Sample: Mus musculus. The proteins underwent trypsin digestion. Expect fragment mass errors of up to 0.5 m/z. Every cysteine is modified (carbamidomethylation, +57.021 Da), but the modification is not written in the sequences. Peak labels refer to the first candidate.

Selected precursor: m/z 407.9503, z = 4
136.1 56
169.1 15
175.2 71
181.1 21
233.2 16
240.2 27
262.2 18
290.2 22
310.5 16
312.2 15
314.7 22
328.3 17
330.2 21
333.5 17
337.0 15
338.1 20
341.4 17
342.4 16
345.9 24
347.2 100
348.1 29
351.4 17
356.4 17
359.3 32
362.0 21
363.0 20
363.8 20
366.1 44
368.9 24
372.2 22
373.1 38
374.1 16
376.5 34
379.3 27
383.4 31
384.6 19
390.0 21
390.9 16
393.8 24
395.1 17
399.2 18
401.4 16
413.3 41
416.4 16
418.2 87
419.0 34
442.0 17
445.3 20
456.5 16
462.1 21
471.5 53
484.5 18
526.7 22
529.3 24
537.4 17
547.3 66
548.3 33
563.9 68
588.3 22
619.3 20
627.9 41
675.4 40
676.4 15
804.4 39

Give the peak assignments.
- y1, 175.2
- y2, 290.2
- y3-NH3, 330.2
- y3, 347.2
- y10+++, 376.5
- b7++, 413.3
- y4, 418.2
- y4 M+1, 419.0
- y8++, 471.5
- y5-H2O, 529.3
- y5, 547.3
- y10++, 563.9
- y11++, 627.9
- y6, 675.4
- y6 M+1, 676.4
- y7, 804.4

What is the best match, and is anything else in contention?
NM(ox)LKGQHEKEAGDR
Certainty: 99%
Could also be: none in contention

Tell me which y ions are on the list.
y1, y2, y3, y4, y5, y6, y7, y8, y10 and y11.

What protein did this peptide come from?
PC4 and SFRS1-interacting protein (Psip1, Q99JF8), residues 299 to 312.

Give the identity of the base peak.
The identity of the m/z 347.2 peak is y3: the last 3 residues (GDR), charge 1+.

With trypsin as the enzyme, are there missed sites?
2 in total, after K4 and K9.